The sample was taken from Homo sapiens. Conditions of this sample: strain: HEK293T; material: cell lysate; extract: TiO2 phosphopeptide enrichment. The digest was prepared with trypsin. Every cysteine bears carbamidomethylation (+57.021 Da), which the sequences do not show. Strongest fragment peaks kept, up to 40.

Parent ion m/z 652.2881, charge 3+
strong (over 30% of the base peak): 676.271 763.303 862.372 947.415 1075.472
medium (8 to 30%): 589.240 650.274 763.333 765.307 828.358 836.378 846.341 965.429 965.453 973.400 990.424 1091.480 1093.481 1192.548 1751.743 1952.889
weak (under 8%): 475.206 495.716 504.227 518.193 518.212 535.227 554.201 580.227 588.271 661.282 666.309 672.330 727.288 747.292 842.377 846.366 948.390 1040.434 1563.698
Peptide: NASTFEDVTQVSSAY(+79.97)QK
Confidence in the match: 0.99
Mods: phosphorylation on Y15
Formula: C80H124N21O34P
Calculated mass: 1953.8357 Da
Mass error: +3.5 ppm
Explained intensity: 75%
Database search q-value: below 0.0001
Taxon: Homo sapiens
Observed mass: 1953.842 Da
Order not fixed by the main ion series: N1-E6, A14-K17
Matched peaks: y8++ (495.716) | y4 (589.240) | b6 (650.274) | y5 (676.271) | b7-H2O (747.292) | y6 (763.303) | b7 (765.307) | b8-H2O (846.366) | y7 (862.372) | b9-H2O (947.415) | b9-NH3 (948.390) | b9 (965.429) | y8-NH3 (973.400) | y8 (990.424) | b10-H2O (1075.472) | y9 (1091.480) | b10 (1093.481) | b11 (1192.548) | y15-H2O (1751.743)